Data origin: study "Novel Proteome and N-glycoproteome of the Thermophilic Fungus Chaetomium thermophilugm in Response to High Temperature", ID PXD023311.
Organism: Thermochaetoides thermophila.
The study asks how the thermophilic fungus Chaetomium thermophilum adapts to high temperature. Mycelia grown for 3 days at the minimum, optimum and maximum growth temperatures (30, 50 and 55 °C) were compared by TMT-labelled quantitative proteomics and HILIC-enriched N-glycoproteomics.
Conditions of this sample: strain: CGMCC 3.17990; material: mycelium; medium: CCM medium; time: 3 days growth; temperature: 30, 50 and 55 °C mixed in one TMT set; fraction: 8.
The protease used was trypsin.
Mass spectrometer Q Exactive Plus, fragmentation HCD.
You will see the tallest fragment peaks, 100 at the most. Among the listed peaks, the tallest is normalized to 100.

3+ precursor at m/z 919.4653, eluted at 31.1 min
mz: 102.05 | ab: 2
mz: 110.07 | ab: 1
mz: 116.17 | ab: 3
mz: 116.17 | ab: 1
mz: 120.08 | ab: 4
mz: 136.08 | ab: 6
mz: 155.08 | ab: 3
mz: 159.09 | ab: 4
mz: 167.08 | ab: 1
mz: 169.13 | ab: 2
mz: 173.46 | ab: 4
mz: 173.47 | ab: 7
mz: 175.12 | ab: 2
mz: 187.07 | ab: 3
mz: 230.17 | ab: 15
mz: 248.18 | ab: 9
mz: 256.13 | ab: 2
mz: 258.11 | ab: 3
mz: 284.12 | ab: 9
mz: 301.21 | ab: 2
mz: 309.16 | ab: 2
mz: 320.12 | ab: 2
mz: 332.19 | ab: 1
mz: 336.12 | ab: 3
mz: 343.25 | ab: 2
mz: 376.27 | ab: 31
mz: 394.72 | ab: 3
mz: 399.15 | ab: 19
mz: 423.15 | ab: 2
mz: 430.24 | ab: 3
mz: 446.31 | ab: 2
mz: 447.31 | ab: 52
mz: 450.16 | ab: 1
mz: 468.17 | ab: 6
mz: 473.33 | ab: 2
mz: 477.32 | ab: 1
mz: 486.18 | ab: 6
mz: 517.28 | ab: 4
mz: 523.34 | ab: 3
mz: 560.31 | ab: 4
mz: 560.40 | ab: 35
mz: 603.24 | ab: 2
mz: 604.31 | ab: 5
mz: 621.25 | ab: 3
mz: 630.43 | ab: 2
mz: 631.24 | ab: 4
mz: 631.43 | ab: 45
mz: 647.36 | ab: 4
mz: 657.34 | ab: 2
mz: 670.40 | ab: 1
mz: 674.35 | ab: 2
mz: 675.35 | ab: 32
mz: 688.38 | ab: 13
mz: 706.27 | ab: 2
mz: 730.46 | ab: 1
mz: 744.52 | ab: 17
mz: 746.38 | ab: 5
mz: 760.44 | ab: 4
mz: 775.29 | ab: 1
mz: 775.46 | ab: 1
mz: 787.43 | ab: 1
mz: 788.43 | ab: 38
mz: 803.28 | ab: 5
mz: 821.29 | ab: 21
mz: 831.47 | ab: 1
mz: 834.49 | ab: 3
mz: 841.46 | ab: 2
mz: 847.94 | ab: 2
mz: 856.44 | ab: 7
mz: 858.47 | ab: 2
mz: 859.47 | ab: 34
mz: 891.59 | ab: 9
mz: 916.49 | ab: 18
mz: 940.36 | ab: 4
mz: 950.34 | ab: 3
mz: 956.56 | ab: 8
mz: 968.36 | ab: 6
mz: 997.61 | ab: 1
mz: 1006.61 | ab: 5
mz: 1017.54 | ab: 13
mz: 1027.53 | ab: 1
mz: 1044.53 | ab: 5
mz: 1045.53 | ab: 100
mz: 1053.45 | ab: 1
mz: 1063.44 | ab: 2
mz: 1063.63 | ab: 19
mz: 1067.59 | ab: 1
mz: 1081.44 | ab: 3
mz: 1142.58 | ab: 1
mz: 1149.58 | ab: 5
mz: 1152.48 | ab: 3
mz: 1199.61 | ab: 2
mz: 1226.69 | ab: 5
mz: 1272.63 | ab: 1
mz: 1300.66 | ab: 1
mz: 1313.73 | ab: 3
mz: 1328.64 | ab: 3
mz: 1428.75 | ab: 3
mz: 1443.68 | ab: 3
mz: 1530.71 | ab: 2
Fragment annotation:
y1 +K(tmt): 376.27
y2 +A: 447.31
y3 +I: 560.40
y4 +A: 631.43
y5 +L: 744.52
y6 +F: 891.59
y7 +D: 1006.61
y8 +G: 1063.63
y9 +Y: 1226.69
y10 +S: 1313.73
y11 +D: 1428.75
y14++ +PGE: 856.44
b1 +(tmt)-A: 301.21
b3 +SE: 517.28
b4 +S: 604.31
b5 +A: 675.35
b6 +I: 788.43
b7 +A: 859.47
b8 +G: 916.49
b9 +E: 1045.53
b10 +P: 1142.58
b11 +G: 1199.61
b12 +E: 1328.64
b13 +D: 1443.68
b14 +S: 1530.71
b5-H2O: 657.34
b7-H2O: 841.46
b9-H2O: 1027.53
a5: 647.36
a6: 760.44
a7: 831.47
a9: 1017.54
a12: 1300.66
internal PG: 155.08
internal GE: 187.07
internal AGE: 258.11
internal GEP: 284.12
internal GDF: 320.12
internal FLA: 332.19
internal YGD: 336.12
internal PGED: 399.15
internal DSYG: 423.15
internal PGEDS: 486.18
imm(E): 102.05
imm(F): 120.08
imm(Y): 136.08
intact tag: 230.17
Shortlist:
* (tmt)-ASESAIAGEPGEDSYGDFLAIAK(tmt): 0.90
Monoisotopic mass: 2755.3958 Da
Precursor mass error: -7.9 ppm
Intensity explained: 76%
Backbone bonds with an ion: 21 of 22
Organism: Chaetomium thermophilum
Observed mass: 2755.374 Da